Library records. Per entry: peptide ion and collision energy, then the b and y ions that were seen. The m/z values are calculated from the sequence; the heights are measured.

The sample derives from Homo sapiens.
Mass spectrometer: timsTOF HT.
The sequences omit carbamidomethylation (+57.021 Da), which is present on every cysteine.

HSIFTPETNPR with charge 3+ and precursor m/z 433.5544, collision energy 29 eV
485.251 [1.000] [b4], 713.358 [0.980] [y6], 487.262 [0.850] [y4], 272.172 [0.580] [y2], 386.215 [0.430] [y3], 814.405 [0.420] [y7]
338.182 [0.390] [b3], 586.298 [0.390] [b5], 616.305 [0.330] [y5]

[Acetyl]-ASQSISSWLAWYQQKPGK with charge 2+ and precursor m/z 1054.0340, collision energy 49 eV
848.462 [1.000] [y7], 429.282 [0.752] [y4], 1404.742 [0.752] [y11], 1259.605 [0.598] [b11], 301.187 [0.557] [y3], 889.405 [0.433] [b8]
1002.489 [0.381] [b9], 557.341 [0.371] [y5], 685.399 [0.361] [y6], 1105.579 [0.361] [y9], 1034.542 [0.340] [y8], 1073.526 [0.320] [b10]
1422.669 [0.299] [b12], 1218.663 [0.278] [y10]

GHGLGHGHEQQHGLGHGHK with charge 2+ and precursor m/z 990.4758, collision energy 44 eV
753.354 [1.000] [b8], 1275.573 [0.785] [b12], 616.295 [0.759] [b7], 559.274 [0.684] [b6], 478.252 [0.658] [y4], 535.274 [0.583] [y5]
1138.514 [0.392] [b11], 705.379 [0.367] [y7]

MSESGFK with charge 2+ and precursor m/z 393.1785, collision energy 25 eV
654.309 [1.000] [y6], 438.235 [0.384] [y4], 567.277 [0.312] [y5], 351.203 [0.093] [y3], 294.181 [0.070] [y2]

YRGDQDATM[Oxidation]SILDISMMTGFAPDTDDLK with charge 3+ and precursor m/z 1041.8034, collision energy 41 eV
798.372 [1.000] [b14^2], 735.306 [0.558] [b6], 841.888 [0.552] [b15^2], 874.415 [0.492] [y8], 527.717 [0.481] [b9^2], 1161.016 [0.454] [b21^2]
320.172 [0.410] [b2], 375.224 [0.377] [y3], 1179.553 [0.355] [y11], 806.343 [0.328] [b7], 1051.963 [0.328] [b19^2], 803.378 [0.317] [y7]
1054.426 [0.312] [b9], 1023.452 [0.262] [b18^2], 1021.484 [0.251] [y9], 1078.505 [0.240] [y10], 721.321 [0.229] [y13^2], 1125.497 [0.219] [b20^2]
1367.626 [0.202] [b12], 1310.593 [0.180] [y12], 655.800 [0.169] [y12^2]

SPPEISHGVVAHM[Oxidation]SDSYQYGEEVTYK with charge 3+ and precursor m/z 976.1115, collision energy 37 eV
723.346 [1.000] [b14^2], 780.859 [0.979] [b15^2], 1011.941 [0.830] [y17^2], 858.359 [0.694] [y14^2], 679.830 [0.524] [b13^2], 748.362 [0.463] [b7]
524.271 [0.415] [b5], 411.187 [0.401] [b4], 768.377 [0.340] [y6], 904.452 [0.326] [b9], 926.888 [0.306] [y15^2], 411.224 [0.272] [y3]
1116.521 [0.252] [y9], 1309.079 [0.238] [b24^2], 1371.621 [0.238] [y24^2], 1003.521 [0.211] [b10]

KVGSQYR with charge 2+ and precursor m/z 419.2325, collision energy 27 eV
610.294 [1.000] [y5], 709.363 [0.366] [y6], 338.182 [0.100] [y2], 553.273 [0.094] [y4], 372.224 [0.073] [b4], 663.346 [0.060] [b6]

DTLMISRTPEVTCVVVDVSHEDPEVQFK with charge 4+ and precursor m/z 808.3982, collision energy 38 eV
608.286 [1.000] [y10^2], 650.351 [0.688] [y5], 1469.202 [0.653] [b26^2], 1008.511 [0.562] [b18^2], 747.404 [0.535] [y6], 764.868 [0.528] [y13^2]
564.770 [0.479] [y9^2], 1052.027 [0.479] [b19^2], 814.402 [0.438] [y14^2], 521.308 [0.431] [y4], 1185.077 [0.424] [b21^2], 1128.532 [0.382] [y9]
862.430 [0.340] [y7], 991.473 [0.319] [y8], 422.240 [0.312] [y3], 863.936 [0.271] [y15^2], 1120.556 [0.264] [b20^2], 657.820 [0.243] [y11^2]
752.860 [0.194] [b13^2]

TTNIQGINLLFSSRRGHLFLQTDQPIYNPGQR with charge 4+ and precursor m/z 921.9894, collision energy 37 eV
944.495 [1.000] [y8], 734.358 [0.891] [y6], 571.295 [0.837] [y5], 1371.228 [0.701] [b24^2], 430.230 [0.612] [b4], 1307.198 [0.599] [b23^2]
203.103 [0.585] [b2], 367.683 [0.564] [y6^2], 728.394 [0.524] [b7], 472.751 [0.510] [y8^2], 457.252 [0.503] [y4], 644.818 [0.422] [y11^2]
317.146 [0.388] [b3], 1135.132 [0.388] [b20^2], 1199.161 [0.367] [b21^2], 847.442 [0.354] [y7], 842.437 [0.320] [b8], 1249.685 [0.306] [b22^2]
1187.580 [0.299] [y10], 1068.605 [0.286] [b10], 558.288 [0.272] [b5], 1078.590 [0.245] [b19^2], 708.847 [0.238] [y12^2], 1072.553 [0.238] [y9]
1614.849 [0.238] [b28^2]

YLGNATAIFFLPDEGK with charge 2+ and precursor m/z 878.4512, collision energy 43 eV
1065.562 [1.000] [y9], 952.477 [0.923] [y8], 805.409 [0.861] [y7], 1136.599 [0.738] [y10], 1237.646 [0.738] [y11], 545.257 [0.677] [y5]
658.341 [0.508] [y6], 620.304 [0.492] [b6]

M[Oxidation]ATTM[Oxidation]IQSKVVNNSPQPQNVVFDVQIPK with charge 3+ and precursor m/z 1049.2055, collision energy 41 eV
804.941 [1.000] [y14^2], 1150.572 [0.714] [b21^2], 692.385 [0.609] [y12^2], 681.295 [0.590] [b6], 896.385 [0.571] [b8], 848.457 [0.546] [y15^2]
881.927 [0.546] [b16^2], 668.834 [0.534] [b12^2], 1363.221 [0.503] [y24^2], 1158.652 [0.491] [y10], 219.080 [0.484] [b2], 769.371 [0.484] [b14^2]
1012.034 [0.466] [y18^2], 584.377 [0.447] [y5], 1169.132 [0.447] [y21^2], 817.897 [0.435] [b15^2], 1224.107 [0.435] [b22^2], 568.211 [0.410] [b5]
725.855 [0.397] [b13^2], 485.308 [0.391] [y4], 244.166 [0.373] [y2], 1061.568 [0.373] [y19^2], 846.472 [0.360] [y7], 1464.268 [0.360] [y26^2]
1051.504 [0.348] [b19^2], 962.500 [0.342] [y17^2], 1286.710 [0.317] [y11], 699.404 [0.298] [y6], 320.127 [0.273] [b3], 1044.609 [0.267] [y9]
357.250 [0.261] [y3], 809.353 [0.230] [b7], 1222.617 [0.217] [b11], 1336.660 [0.217] [b12], 1537.735 [0.211] [b14], 1024.480 [0.205] [b9]
1383.763 [0.205] [y12], 945.540 [0.199] [y8], 994.482 [0.193] [b18^2], 1511.822 [0.155] [y13], 1608.874 [0.155] [y14]

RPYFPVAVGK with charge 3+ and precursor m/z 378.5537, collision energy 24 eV
417.224 [1.000] [b3], 564.293 [0.779] [b4], 760.414 [0.527] [b6], 374.240 [0.512] [y4], 831.451 [0.488] [b7], 570.361 [0.425] [y6]
473.308 [0.283] [y5]

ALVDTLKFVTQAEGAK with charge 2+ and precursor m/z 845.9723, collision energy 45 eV
704.357 [1.000] [y7], 803.426 [0.952] [y8], 404.214 [0.740] [y4], 888.519 [0.654] [b8], 1292.721 [0.558] [y12], 500.271 [0.548] [b5]
741.451 [0.510] [b7], 1078.589 [0.414] [y10], 475.251 [0.404] [y5], 275.171 [0.375] [y3], 1191.673 [0.356] [y11], 603.310 [0.346] [y6]
1407.748 [0.298] [y13], 950.494 [0.279] [y9], 987.587 [0.279] [b9]

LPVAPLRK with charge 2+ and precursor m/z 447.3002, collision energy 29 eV
584.388 [1.000] [y5], 683.456 [0.931] [y6], 780.509 [0.618] [y7], 513.351 [0.577] [y4], 381.250 [0.244] [b4], 416.298 [0.100] [y3]